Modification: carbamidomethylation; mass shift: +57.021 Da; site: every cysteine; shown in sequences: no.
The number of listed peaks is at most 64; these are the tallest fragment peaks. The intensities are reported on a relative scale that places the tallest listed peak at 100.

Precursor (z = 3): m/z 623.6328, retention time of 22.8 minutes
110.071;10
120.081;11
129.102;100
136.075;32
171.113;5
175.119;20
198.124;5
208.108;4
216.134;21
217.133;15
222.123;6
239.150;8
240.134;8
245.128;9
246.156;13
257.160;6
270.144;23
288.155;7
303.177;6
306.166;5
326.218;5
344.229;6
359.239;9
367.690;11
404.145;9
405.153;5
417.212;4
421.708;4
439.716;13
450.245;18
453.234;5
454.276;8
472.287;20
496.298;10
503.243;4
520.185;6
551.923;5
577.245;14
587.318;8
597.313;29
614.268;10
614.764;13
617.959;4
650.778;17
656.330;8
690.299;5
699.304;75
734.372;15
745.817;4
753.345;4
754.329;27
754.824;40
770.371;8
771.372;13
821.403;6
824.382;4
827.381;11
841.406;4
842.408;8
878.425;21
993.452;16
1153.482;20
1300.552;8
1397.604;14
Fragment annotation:
ion	m/z
y11²⁺	699.304
y12-NH3²⁺	754.824
y4	597.313
y12-H2O²⁺	754.329
y7	878.425
b2	216.134
y9	1153.482
y1	175.119
b4	472.287
y3	450.245
y10²⁺	650.778
y8	993.452
internal PF-CO	217.133
y5	734.372
y9²⁺	577.245
y11	1397.604
y7²⁺	439.716
y5²⁺	367.690
imm. F	120.081
y13²⁺	827.381
imm. H	110.071
internal PF	245.128
y10	1300.552
b4-H2O	454.276
internal PFCD	520.185
internal KQ	257.160
y2	303.177
y6	821.403
b3	344.229
y11-H2O²⁺	690.299
b2-H2O	198.124
y13³⁺	551.923
b3-H2O	326.218
precursor-NH3³⁺	617.959
Ranked matches: {"SKKQPFCDGSHFFQR": "very high, 99%"}
Modifications: only the fixed ones; Molecular formula: C83H121N25O23S; Intensity explained: 60%; Source protein: CDGSH iron-sulfur domain-containing protein 3, mitochondrial (CISD3, P0C7P0); Taxon: Homo sapiens; Order not shown by the fragments: S1-K2

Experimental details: Species of origin: Homo sapiens. The sample: material: right atrium biopsy; clinical group: mitral valve regurgitation; fraction: 3. The peptides come from proteins digested with trypsin. Mass spectrometer: Q Exactive. Fragmentation method: HCD.